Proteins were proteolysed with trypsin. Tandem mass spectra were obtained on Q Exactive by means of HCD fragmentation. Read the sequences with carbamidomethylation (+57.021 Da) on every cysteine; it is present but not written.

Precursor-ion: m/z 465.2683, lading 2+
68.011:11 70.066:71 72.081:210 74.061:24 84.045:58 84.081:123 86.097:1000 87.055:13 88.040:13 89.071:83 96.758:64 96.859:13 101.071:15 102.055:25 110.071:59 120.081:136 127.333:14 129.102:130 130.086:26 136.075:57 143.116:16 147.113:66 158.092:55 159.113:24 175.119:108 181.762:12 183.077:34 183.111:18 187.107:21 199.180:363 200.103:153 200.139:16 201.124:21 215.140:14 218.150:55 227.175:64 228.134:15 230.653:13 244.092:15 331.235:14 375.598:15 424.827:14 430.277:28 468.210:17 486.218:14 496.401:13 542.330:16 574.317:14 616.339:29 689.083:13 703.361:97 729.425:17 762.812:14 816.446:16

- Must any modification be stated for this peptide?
  Nope.

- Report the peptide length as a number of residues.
  8 residues.

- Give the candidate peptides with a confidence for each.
  1) LLENELAK (prob. 0.99)

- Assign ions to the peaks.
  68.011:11 [?] 70.066:71 [?] 72.081:210 [?] 74.061:24 [?] 84.045:58 [immonium E-H2O] 84.081:123 [immonium K-NH3] 86.097:1000 [immonium L/I] 87.055:13 [immonium N] 88.040:13 [?] 89.071:83 [?] 96.758:64 [?] 96.859:13 [?] 101.071:15 [?] 102.055:25 [immonium E] 110.071:59 [?] 120.081:136 [?] 127.333:14 [?] 129.102:130 [y1-H2O] 130.086:26 [y1-NH3] 136.075:57 [?] 143.116:16 [?] 147.113:66 [y1] 158.092:55 [?] 159.113:24 [?] 175.119:108 [?] 181.762:12 [?] 183.077:34 [?] 183.111:18 [?] 187.107:21 [?] 199.180:363 [a2] 200.103:153 [?] 200.139:16 [y2-H2O] 201.124:21 [y2-NH3] 215.140:14 [?] 218.150:55 [y2] 227.175:64 [b2] 228.134:15 [?] 230.653:13 [?] 244.092:15 [internal EN] 331.235:14 [y3] 375.598:15 [?] 424.827:14 [?] 430.277:28 [?] 468.210:17 [?] 486.218:14 [internal LENE] 496.401:13 [?] 542.330:16 [?] 574.317:14 [y5] 616.339:29 [?] 689.083:13 [?] 703.361:97 [y6] 729.425:17 [?] 762.812:14 [?] 816.446:16 [y7]

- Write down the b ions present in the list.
  b2.

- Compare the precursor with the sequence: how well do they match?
  Error -1.0 ppm vs. calculated m/z 465.2687.